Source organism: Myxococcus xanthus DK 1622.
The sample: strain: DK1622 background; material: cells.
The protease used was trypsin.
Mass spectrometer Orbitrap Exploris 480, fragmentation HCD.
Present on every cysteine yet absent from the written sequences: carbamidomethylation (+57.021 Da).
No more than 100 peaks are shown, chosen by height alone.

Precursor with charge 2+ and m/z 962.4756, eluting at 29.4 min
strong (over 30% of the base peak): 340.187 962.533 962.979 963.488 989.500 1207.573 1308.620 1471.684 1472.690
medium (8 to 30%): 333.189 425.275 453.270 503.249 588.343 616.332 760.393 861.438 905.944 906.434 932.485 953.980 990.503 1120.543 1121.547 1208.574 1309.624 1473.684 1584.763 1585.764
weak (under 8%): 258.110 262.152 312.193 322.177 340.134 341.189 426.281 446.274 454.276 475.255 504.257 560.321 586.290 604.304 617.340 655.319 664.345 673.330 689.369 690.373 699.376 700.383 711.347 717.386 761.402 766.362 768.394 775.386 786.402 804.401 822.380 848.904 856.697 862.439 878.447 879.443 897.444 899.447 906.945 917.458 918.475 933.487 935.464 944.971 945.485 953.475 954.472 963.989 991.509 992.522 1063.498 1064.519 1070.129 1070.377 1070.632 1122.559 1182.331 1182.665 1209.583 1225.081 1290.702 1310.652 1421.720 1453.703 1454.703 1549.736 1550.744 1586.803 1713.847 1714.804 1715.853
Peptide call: LPEIYTSMGATAENIASR
Estimated probability: 0.99
Formula: C82H134N22O29S
Backbone bonds with an ion: 15 of 17
Fragment annotation: [(262.152, "y2"), (312.193, "a3"), (322.177, "b3-H2O"), (333.189, "y3"), (340.187, "b3"), (341.189, "b3 13C"), (425.275, "a4"), (426.281, "a4 13C"), (446.274, "y4"), (453.270, "b4"), (454.276, "b4 13C"), (503.249, "int(PEIY)"), (504.257, "int(PEIY) 13C"), (560.321, "y5"), (588.343, "a5"), (616.332, "b5"), (617.340, "b5 13C"), (689.369, "y6"), (690.373, "y6 13C"), (699.376, "b6-H2O"), (700.383, "b6-H2O 13C"), (717.386, "b6"), (760.393, "y7"), (761.402, "y7 13C"), (786.402, "b7-H2O"), (804.401, "b7"), (848.904, "y16-NH3²⁺"), (861.438, "y8"), (862.439, "y8 13C"), (905.944, "y17²⁺"), (917.458, "b8-H2O"), (932.485, "y9"), (933.487, "y9 13C"), (935.464, "b8"), (953.475, "parent-H2O²⁺"), (953.980, "parent-NH3²⁺"), (989.500, "y10"), (990.503, "y10 13C"), (991.509, "y10 13C2"), (1063.498, "b10"), (1120.543, "y11"), (1121.547, "y11 13C"), (1122.559, "y11 13C2"), (1207.573, "y12"), (1208.574, "y12 13C"), (1209.583, "y12 13C2"), (1308.620, "y13"), (1309.624, "y13 13C"), (1453.703, "y14-H2O"), (1454.703, "y14-H2O 13C"), (1471.684, "y14"), (1472.690, "y14 13C"), (1473.684, "y14 13C2"), (1584.763, "y15"), (1585.764, "y15 13C")]